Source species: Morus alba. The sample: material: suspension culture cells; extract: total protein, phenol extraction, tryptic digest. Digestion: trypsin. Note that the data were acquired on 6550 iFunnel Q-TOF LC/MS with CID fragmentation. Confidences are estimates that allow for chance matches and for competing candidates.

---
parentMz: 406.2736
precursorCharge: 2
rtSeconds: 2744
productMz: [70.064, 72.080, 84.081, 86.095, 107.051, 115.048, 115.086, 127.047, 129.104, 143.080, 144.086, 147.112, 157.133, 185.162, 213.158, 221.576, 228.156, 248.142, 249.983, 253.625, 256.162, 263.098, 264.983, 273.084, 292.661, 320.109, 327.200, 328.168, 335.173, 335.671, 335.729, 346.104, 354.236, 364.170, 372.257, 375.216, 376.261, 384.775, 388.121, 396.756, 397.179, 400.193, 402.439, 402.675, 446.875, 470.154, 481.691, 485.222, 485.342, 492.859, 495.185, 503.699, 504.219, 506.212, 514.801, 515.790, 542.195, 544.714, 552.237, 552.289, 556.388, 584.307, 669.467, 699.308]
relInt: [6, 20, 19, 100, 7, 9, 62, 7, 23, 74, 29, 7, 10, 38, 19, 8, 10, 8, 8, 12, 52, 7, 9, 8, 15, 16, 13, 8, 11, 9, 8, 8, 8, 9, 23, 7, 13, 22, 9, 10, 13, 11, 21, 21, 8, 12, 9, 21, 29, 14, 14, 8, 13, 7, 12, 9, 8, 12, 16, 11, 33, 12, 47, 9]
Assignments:
- 147.11: y1
- 372.26: y3
- 485.34: y4
- 669.47: y6
- 143.08: b1
- 256.16: b2
- 327.20: b3
- 115.09: a1
- 70.06: Imm-P
- 72.08: Imm-V
- 84.08: Imm-K-NH3
- 86.10: Imm-L/I
Call: [Carbamyl]-VLALKPK
Confidence: tentative, 45%
Competing matches: [Carbamyl]-VIALKPK (tentative, 45%)
Leucine and isoleucine cannot be told apart here.
Measured neutral mass: 810.533 Da